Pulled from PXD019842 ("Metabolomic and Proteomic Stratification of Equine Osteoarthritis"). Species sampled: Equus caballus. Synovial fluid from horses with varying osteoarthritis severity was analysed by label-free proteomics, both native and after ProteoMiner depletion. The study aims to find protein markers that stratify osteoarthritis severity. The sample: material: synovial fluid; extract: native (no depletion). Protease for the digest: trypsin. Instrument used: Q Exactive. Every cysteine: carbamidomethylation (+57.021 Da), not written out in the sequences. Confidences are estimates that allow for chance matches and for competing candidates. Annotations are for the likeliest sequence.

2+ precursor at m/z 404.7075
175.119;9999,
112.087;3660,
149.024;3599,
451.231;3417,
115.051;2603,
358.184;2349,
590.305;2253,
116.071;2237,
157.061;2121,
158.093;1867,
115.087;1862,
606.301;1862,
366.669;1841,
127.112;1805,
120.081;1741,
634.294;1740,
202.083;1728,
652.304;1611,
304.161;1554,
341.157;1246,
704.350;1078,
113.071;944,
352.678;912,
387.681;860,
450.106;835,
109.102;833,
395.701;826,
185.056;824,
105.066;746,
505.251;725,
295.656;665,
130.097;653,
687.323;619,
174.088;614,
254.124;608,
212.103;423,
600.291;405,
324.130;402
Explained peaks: 175.119 (y1 +R) | 304.161 (y2 +E) | 451.231 (y3 +F) | 115.051 (b2 +GG) | 202.083 (b3 +S) | 358.184 (b4 +R) | 505.251 (b5 +F) | 634.294 (b6 +E) | 158.093 (y1-NH3) | 590.305 (y4-NH3) | 295.656 (y4-NH3^2) | 341.157 (b4-NH3) | 174.088 (a3) | 606.301 (a6) | 395.701 (prec-H2O^2) | 112.087 (imm. R-NH3) | 120.081 (imm. F)
Hits:
#1 GGSRFER	0.98
Modifications: none; Molecular formula: C33H53N13O11; Calculated mass: 807.3987 Da; Explained intensity: 61%; Protein's organism: Equus caballus; Neutral mass: 807.400 Da